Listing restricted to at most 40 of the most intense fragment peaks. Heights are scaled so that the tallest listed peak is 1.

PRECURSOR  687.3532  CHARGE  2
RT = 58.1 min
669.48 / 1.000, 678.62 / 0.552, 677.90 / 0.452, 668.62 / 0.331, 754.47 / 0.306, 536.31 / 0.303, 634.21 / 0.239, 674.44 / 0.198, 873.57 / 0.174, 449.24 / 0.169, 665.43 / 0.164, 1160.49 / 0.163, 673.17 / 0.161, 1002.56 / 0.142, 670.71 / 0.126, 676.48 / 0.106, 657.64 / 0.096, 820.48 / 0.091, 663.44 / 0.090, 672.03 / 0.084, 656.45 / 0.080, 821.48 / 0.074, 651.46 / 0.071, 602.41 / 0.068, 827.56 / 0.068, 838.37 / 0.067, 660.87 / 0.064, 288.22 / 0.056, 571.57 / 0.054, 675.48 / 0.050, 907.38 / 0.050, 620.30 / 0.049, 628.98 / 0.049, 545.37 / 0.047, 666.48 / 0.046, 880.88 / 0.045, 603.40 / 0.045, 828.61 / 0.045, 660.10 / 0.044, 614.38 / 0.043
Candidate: VNGTELAFSSQSK(+6) 0.60
Precursor neutral mass: 1372.692 Da
Fragment assignments:
b(6): 614.38
y(12)-H2O++: 628.98
precursor-H2O++: 678.62
y(8): 873.57
y(9): 1002.56
y(11): 1160.49

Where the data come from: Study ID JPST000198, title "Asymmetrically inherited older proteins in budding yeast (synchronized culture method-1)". The sample was obtained from Saccharomyces cerevisiae. Recorded for this sample: material: daughter cells; treatment: alpha-factor synchronization; time: one cell cycle after G1 release; fraction: fraction 11. The digestion used trypsin. Instrument: LTQ Orbitrap. Fragment masses are of low resolution, good to about 0.5 m/z.